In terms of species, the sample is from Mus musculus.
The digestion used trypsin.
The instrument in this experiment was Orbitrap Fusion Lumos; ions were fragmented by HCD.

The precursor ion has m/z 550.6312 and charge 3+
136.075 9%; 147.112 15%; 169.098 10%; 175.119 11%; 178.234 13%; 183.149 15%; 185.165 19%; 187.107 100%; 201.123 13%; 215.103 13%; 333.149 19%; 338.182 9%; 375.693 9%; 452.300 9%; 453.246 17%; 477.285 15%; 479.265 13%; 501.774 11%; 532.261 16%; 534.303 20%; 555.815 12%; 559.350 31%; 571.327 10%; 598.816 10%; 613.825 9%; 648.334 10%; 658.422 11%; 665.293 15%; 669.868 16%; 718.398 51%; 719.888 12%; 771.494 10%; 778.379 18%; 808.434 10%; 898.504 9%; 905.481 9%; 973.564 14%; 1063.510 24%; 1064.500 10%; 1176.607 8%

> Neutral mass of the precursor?
It comes to 1648.872 Da, via (m/z − 1.00728) × 3.

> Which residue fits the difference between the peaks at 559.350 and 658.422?
gap=99.072; residue=valine (V); residue mass=99.068

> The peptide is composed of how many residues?
Residues: 15.

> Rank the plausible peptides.
- DVPIDHSDLVADLLK, 0.99

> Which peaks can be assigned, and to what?
147.112  y1+
559.350  y5+
658.422  y6+
771.494  y7+
973.564  y9+
555.815  y10++
669.868  y12++
718.398  y13++
479.265  y13+++
215.103  b2+
187.107  a2+
665.293  int. PIDHSD